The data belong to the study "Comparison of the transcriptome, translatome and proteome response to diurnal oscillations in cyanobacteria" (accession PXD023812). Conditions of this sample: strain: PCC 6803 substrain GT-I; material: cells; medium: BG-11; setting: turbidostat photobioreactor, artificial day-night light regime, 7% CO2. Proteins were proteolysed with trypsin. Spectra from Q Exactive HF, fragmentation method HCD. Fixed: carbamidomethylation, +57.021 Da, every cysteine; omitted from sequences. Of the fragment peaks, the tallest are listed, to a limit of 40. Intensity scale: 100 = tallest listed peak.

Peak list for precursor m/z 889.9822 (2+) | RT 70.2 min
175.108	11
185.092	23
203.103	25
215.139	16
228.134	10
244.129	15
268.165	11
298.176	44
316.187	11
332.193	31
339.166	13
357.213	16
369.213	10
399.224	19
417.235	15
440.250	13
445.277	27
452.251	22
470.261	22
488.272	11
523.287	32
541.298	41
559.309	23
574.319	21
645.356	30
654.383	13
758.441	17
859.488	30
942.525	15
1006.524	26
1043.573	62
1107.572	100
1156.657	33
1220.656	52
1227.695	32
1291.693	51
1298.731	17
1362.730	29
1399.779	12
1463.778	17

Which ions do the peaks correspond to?
- 332.193: y4
- 445.277: y5
- 574.319: y6
- 645.356: y7
- 758.441: y8
- 859.488: y9
- 1006.524: y10
- 1107.572: y11
- 1220.656: y12
- 1291.693: y13
- 1362.730: y14
- 1463.778: y15
- 203.103: b2
- 316.187: b3
- 417.235: b4
- 488.272: b5
- 559.309: b6
- 942.525: y10-CH4SO
- 1043.573: y11-CH4SO
- 1156.657: y12-CH4SO
- 1227.695: y13-CH4SO
- 1298.731: y14-CH4SO
- 1399.779: y15-CH4SO
- 185.092: b2-H2O
- 298.176: b3-H2O
- 399.224: b4-H2O
- 470.261: b5-H2O
- 541.298: b6-H2O
- 654.383: b7-H2O
- 175.108: a2
- 215.139: int(TL)
- 228.134: int(LGG)
- 244.129: int(TAA)
- 357.213: int(LTAA)

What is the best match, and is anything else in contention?
- TTLTAAITM[Oxidation]TLAELGGAK | 0.99